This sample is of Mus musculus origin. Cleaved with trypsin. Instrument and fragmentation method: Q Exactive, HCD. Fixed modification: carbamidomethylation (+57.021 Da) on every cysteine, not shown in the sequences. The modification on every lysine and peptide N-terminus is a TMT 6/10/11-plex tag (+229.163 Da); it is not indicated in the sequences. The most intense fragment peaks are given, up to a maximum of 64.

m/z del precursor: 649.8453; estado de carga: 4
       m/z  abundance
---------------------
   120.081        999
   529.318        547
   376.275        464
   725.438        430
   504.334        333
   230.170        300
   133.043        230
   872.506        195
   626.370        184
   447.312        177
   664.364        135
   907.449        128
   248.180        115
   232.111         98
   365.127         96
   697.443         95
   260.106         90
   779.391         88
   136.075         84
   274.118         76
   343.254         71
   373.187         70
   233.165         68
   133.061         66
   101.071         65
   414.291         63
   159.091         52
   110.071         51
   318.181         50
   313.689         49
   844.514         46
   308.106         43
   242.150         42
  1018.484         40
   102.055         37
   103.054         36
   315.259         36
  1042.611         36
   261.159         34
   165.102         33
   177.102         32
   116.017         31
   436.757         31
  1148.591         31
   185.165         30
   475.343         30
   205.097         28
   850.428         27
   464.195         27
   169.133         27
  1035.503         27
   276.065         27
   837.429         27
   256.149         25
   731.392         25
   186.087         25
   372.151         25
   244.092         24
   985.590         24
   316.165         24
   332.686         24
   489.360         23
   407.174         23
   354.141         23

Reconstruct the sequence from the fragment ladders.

Given a precursor m/z of 649.8453 and a charge of 4+, the neutral mass equals 2595.352 Da.

y series, reading in from the C-terminus, initial value water plus a proton (19.018):
y1 376.275: +357.257 = K(+229.16)
y2 447.312: +71.037 = A
y3 504.334: +57.022 = G
y4 664.364: +160.030 = C(+57.02)
y5 779.391: +115.027 = D
y6 850.428: +71.037 = A
y7 907.449: +57.021 = G
y8 1035.503: +128.054 = Q
y9 1148.591: +113.088 = L/I
Last y ion to MH+: 1447.77 = a gap (residues unknown)

Stepping through the b ions from the N-terminus, beginning from a proton (1.007):
b1 343.254: +342.247 = L/I with the terminal +229.16
b2 414.291: +71.037 = A
b3 529.318: +115.027 = D
b4 626.370: +97.052 = P
b5 725.438: +99.068 = V
b6 872.506: +147.068 = F
b7 985.590: +113.084 = L/I
b8 1042.611: +57.021 = G

Joining the ladders at b 1042.611 and y 1148.591: 406.16 = a gap (residues unknown)

From these steps alone: LADPVFLG[406.16]LQGADCGAK. Mass does not tell L from I, so L stands for either.

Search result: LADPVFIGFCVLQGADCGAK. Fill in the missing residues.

FC[Carbamidomethyl]V weighs 406.167, for the gap of 406.16.
The peptide's calculated mass is 2595.359 Da.

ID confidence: secure, 99%
Peaks accounted for: 376.28 = y1 +K, 447.31 = y2 +A, 504.33 = y3 +G, 664.36 = y4 +C, 332.69 = y4++, 779.39 = y5 +D, 850.43 = y6 +A, 907.45 = y7 +G, 1035.50 = y8 +Q, 1148.59 = y9 +L, 343.25 = b1 +L, 414.29 = b2 +A, 529.32 = b3 +D, 626.37 = b4 +P, 725.44 = b5 +V, 872.51 = b6 +F, 985.59 = b7 +I, 1042.61 = b8 +G, 1018.48 = y8-NH3, 315.26 = a1, 697.44 = a5, 844.51 = a6, 177.10 = int(GF-CO), 186.09 = int(QG), 205.10 = int(GF), 232.11 = int(CV-CO), 233.17 = int(FI-CO), 242.15 = int(LQ), 244.09 = int(GAD), 260.11 = int(CV), 261.16 = int(FI), 276.07 = int(DC), 308.11 = int(FC), 318.18 = int(FIG), 365.13 = int(GFC), 372.15 = int(QGAD), 373.19 = int(CVL), 407.17 = int(FCV), 464.20 = int(GFCV), 101.07 = imm. Q, 120.08 = imm. F, 133.04 = imm. C(cam), 230.17 = whole tag